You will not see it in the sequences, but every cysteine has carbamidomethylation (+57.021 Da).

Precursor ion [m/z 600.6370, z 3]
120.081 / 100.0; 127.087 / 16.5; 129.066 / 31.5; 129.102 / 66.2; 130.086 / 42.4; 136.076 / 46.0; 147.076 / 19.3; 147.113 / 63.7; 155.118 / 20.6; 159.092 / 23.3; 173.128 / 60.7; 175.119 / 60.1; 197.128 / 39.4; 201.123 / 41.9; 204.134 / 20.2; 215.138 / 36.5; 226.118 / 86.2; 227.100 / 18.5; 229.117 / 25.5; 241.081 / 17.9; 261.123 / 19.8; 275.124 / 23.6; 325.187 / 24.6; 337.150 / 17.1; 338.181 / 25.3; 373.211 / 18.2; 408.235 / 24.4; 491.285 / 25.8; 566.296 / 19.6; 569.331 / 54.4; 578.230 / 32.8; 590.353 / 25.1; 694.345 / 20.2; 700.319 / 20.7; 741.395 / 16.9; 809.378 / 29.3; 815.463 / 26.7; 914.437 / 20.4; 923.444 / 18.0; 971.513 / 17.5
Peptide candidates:
1. ELEPQVSDSPQVSSLGK (0.90)
Mods: none | Molecular formula: C76H126N20O30 | Theoretical neutral mass: 1798.8949 Da | Precursor error: -3.2 ppm | Intensity explained: 27% | Backbone bonds with an ion: 5 of 16 | Source protein: Testis-expressed protein 12 (Tex12, Q9CR81) | Position in protein: 19-35 | Residues the ladder does not order: E1-S9, P10-Q11, S13-L15
Fragment matches: y1-H2O at 129.102 | y1 at 147.113 | y1-NH3 at 130.086 | a2 at 215.138 | y8 at 815.463 | y5 at 491.285 | y6 at 590.353 | int PQV at 325.187 | y8^2+ at 408.235 | y2 at 204.134

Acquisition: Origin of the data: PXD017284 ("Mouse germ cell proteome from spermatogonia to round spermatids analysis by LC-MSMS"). Sample origin: Mus musculus. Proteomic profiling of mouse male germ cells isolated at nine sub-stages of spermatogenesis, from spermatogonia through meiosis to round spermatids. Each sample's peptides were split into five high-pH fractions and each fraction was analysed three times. Sample details: material: male germ cells; time: round spermatids; fraction: fraction 1. Digestion of the proteins employed trypsin. Instrument: Q Exactive HF, HCD.